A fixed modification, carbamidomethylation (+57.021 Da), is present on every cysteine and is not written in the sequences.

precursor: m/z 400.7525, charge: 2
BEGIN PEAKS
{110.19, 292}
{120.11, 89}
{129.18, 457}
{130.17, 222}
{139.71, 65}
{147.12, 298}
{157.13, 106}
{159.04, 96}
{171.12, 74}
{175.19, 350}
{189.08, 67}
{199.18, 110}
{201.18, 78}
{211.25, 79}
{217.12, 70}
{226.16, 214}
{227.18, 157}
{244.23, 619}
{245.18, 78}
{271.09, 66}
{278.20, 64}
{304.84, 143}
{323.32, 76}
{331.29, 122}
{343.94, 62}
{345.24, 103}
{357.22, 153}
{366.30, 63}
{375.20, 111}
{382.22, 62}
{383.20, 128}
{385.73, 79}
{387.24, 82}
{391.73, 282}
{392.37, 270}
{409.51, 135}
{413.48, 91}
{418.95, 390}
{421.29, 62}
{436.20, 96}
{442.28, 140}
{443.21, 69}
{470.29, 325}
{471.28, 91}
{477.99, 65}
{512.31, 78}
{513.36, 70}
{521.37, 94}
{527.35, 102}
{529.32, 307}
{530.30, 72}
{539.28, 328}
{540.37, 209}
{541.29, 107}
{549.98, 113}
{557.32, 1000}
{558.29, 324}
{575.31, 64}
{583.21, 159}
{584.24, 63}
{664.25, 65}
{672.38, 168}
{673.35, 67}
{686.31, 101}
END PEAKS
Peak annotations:
y1	147.12
y2	244.23
y3	331.29
b3	383.20
b4	470.29
b5	557.32
y2-H2O	226.16
b3-NH3	366.30
b5-H2O	539.28
a4	442.28
a1 or y1-H2O	129.18
precursor-H2O 2+	391.73
b4 isotope	471.28
b5 isotope	558.29
Suggested sequence: RLISSPK
Certainty: low
Not ruled out: RSLLSPK (very low)
The evidence is split between these peptides.

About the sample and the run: This sample is of Mus musculus origin. Sample conditions: material: foetal testis; time: embryonic day 16.5; genotype: wild type; treatment: benzonase; extract: anti-HA immunoprecipitation. Protease used: trypsin. Fragmentation was carried out by HCD, with Orbitrap Fusion Lumos as the instrument. Fragments were measured at unit resolution, so match them within 0.5 m/z.